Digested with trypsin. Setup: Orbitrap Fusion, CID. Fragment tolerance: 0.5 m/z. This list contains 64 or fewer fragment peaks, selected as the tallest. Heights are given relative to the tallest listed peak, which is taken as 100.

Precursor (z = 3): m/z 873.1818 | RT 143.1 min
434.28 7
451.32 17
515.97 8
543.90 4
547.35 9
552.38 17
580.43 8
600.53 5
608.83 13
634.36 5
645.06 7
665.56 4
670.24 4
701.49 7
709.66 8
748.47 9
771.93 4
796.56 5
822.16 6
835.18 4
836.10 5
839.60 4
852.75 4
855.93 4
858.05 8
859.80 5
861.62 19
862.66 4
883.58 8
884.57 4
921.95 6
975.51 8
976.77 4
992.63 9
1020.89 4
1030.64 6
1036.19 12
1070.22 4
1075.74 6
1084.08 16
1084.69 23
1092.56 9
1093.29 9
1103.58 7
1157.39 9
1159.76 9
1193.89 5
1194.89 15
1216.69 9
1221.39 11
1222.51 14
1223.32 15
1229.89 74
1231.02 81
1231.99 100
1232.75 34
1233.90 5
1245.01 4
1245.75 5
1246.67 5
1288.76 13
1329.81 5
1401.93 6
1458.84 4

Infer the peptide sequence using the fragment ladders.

The precursor sits at m/z 873.1818 with charge 3+, so the neutral mass is 2616.524 Da.

Series: y; read from: C-terminus; start: water plus a proton (19.018):
y1 451.32: +432.30 = K(+304.21)
y2 883.58: +432.26 = K(+304.21)
y3 1030.64: +147.06 = F
y4 1159.76: +129.12 = E
y5 1288.76: +129.00 = E
y6 1401.93: +113.17 = L/I
From the end of the y ladder to the whole peptide (MH+): 1215.60 = a stretch that the mass alone does not identify

Beginning at a proton (1.007), read the b ions from the N-terminus:
b2 547.35: +546.34 = a gap, perhaps E + L/I, or N + Q, after taking off the terminal +304.21
b3 634.36: +87.01 = S
b4 748.47: +114.11 = N
b5 861.62: +113.15 = L/I
b6 975.51: +113.89 = N
b7 1103.58: +128.07 = Q
b8 1216.69: +113.11 = L/I
b9 1329.81: +113.12 = L/I
b10 1458.84: +129.03 = E

Together the steps give {546.34}SNLNQLLEEFK[TMTpro]K[TMTpro], with each open stretch written as its mass. Read L as L or I.

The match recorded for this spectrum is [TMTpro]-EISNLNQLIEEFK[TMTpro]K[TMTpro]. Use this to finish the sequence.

546.34: [TMTpro]-EI, 546.334 by calculation
Calculated mass 2616.531 Da; observed 2616.524 Da.

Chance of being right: 0.99
Peaks accounted for: 451.32 -> y1+; 883.58 -> y2+; 1030.64 -> y3+; 515.97 -> y3++; 1159.76 -> y4+; 1288.76 -> y5+; 645.06 -> y5++; 1401.93 -> y6+; 701.49 -> y6++; 822.16 -> y8++; 992.63 -> y11++; 1036.19 -> y12++; 1092.56 -> y13++; 547.35 -> b2+; 634.36 -> b3+; 748.47 -> b4+; 861.62 -> b5+; 975.51 -> b6+; 1103.58 -> b7+; 552.38 -> b7++; 1216.69 -> b8+; 608.83 -> b8++; 1329.81 -> b9+; 665.56 -> b9++; 1458.84 -> b10+; 1084.08 -> b13++; 580.43 -> y4++ or y9-H2O+++; 862.66 -> b5+ iso1; 884.57 -> y2+ iso1